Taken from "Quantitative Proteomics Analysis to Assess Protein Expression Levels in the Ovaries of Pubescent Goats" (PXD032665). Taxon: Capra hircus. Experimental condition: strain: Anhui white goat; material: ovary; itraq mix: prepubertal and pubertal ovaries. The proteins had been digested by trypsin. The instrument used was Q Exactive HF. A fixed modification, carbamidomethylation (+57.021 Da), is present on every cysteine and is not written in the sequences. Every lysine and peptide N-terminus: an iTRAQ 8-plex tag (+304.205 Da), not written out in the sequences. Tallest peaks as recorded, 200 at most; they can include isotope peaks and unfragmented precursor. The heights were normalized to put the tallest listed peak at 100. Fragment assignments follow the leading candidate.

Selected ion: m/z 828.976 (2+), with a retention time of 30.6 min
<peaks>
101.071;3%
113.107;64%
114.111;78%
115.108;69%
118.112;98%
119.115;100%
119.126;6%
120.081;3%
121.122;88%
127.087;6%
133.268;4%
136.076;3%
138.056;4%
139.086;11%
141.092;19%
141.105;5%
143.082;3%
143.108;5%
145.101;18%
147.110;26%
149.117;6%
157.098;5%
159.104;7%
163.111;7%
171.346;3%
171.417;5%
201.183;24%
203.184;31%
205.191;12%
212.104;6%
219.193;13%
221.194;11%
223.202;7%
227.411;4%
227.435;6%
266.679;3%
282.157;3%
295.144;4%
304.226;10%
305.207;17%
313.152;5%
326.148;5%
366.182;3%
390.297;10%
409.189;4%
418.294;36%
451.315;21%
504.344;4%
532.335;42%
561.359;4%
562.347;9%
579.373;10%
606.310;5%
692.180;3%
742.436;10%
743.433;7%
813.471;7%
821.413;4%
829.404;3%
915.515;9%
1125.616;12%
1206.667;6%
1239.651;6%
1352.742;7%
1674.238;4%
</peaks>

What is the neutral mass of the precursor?
Subtract 1.00728 from the m/z and multiply the result by 2: 1655.937 Da.

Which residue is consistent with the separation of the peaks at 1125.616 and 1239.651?
With a residue mass of 114.043, asparagine (N) matches the gap of 114.035.

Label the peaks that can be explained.
451.315 = y1 +K, 579.373 = y2 +Q, 742.436 = y3 +Y, 813.471 = y4 +A, 1125.616 = y7 +PNT, 1239.651 = y8 +N, 418.294 = b1 +I, 532.335 = b2 +N, 915.515 = b6, 561.359 = y2-H2O, 562.347 = y2-NH3, 390.297 = a1, 504.344 = a2, 101.071 = imm(Q), 136.076 = imm(Y), 113.107 = reporter, 114.111 = reporter, 115.108 = reporter, 118.112 = reporter, 119.115 = reporter, 121.122 = reporter, 743.433 = y3 isotope

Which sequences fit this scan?
INPNTAYQK
Conf.: very high, 99%

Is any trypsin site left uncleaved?
Missed cleavages: none.

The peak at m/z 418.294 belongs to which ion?
The signal at m/z 418.294 corresponds to b1, namely the first residue (I), charge 1+.